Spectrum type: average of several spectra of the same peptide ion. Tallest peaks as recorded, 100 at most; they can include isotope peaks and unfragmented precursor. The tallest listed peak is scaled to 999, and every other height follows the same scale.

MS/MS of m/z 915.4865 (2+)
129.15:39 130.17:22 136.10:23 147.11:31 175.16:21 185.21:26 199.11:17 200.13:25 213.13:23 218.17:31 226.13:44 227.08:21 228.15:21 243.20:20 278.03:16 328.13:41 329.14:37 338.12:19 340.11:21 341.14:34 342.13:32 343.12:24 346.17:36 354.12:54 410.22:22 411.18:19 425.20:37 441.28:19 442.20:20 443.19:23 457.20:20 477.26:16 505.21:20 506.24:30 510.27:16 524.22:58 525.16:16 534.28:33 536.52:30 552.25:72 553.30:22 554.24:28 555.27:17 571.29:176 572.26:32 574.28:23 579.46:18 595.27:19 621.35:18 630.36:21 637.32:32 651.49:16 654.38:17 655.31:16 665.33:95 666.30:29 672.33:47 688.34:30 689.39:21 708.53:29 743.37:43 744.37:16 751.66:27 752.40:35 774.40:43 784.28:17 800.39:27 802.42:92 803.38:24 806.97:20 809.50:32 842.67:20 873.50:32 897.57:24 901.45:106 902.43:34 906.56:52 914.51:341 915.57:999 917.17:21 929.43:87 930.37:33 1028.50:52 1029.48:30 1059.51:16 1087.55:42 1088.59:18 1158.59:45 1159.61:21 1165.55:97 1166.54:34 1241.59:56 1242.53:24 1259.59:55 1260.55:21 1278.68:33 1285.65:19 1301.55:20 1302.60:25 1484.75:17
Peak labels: 147.11 -> y1; 218.17 -> y2; 346.17 -> y3; 571.29 -> y5; 672.33 -> y6; 743.37 -> y7; 929.43 -> y8; 1028.50 -> y9; 1165.55 -> y10; 1278.68 -> y11; 708.53 -> y12(2+); 809.50 -> y14(2+); 213.13 -> b2; 328.13 -> b3; 552.25 -> b5; 665.33 -> b6; 802.42 -> b7; 901.45 -> b8; 1087.55 -> b9; 1158.59 -> b10; 1259.59 -> b11; 1484.75 -> b13; 200.13 -> y2-18; 457.20 -> y4-17; 554.24 -> y5-17; 534.28 -> b5-18; 1241.59 -> b11-18; 185.21 -> a2; 524.22 -> a5; 637.32 -> a6; 774.40 -> a7; 873.50 -> a8; 906.56 -> precursor-18(2+); 572.26 -> y5+i; 666.30 -> b6+i; 744.37 -> y7+i; 803.38 -> b7+i; 902.43 -> b8+i; 930.37 -> y8+i; 1029.48 -> y9+i; 1088.59 -> b9+i; 1159.61 -> b10+i; 1166.54 -> y10+i; 1242.53 -> b11-18+i
Best match: VIDSHLHVWATPQQAK
Confidence in the match: 0.99
Modified residues: none
Chemical formula: C83H128N24O23

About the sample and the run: Derived from Zea mays. Fragmentation technique: HCD. The fragment scans are low resolution (about ±0.5 m/z).